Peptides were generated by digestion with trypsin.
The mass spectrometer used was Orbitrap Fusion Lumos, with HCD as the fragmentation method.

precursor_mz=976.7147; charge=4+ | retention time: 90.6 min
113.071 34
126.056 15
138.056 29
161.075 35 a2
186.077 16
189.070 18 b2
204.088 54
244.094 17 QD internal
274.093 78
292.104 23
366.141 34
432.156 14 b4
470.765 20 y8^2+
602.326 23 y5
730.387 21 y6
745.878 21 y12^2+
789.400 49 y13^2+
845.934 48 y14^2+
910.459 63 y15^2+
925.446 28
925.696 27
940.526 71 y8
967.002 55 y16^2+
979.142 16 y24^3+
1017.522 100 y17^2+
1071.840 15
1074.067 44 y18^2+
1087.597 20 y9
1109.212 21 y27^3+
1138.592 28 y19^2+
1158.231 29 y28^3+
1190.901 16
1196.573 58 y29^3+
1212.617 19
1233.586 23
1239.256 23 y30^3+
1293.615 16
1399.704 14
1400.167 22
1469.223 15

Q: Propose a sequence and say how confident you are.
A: GMQDFNYLHTNC[Carbamidomethyl]FEITLELSC[Carbamidomethyl]DKFPLQGELQR
Confidence: 99%
Other possibilities: none